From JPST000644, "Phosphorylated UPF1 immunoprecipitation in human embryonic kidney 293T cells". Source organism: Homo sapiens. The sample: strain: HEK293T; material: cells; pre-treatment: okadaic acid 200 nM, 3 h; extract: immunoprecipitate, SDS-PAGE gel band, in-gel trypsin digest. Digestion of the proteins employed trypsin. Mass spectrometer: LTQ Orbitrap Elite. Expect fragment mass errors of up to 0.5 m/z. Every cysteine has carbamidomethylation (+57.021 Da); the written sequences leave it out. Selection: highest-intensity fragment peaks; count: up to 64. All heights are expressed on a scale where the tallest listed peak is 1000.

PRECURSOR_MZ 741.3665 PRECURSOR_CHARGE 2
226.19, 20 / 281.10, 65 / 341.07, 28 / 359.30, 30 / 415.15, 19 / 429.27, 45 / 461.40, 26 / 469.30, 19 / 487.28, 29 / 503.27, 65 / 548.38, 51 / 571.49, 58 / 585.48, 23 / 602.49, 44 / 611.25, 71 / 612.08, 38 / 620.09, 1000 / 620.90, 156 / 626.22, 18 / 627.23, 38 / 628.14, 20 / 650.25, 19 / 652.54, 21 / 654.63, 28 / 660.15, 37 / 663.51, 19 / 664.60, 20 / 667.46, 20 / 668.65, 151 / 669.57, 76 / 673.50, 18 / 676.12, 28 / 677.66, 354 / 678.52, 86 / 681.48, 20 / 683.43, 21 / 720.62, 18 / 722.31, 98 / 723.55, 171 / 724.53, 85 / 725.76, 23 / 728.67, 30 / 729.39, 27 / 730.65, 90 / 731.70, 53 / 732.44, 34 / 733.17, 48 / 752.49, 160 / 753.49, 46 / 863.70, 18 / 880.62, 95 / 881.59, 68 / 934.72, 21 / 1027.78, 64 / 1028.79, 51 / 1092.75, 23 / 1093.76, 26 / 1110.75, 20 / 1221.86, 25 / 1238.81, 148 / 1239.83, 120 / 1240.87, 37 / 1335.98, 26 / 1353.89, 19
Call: KDPNFKGFSGAGEK
Assignment confidence: almost certain
Competing matches: n/a
Modifications: none
Formula: C66H100N18O21
Calculated mass: 1480.7310 Da
Error: -8.5 ppm
Residues whose order the peaks leave open: G7-F8, G10-K14
Assigned peaks:
461.40	y5
548.38	y6
752.49	y8
880.62	y9
1027.78	y10
571.49	y11++
1238.81	y12
620.09	y12++
677.66	y13++
602.49	b5
730.65	b6
934.72	b8
585.48	b5-NH3
668.65	b13++ or y13-H2O++
731.70	b6 iso1
753.49	y8 iso1
881.59	y9 iso1
1028.79	y10 iso1
1239.83	y12 iso1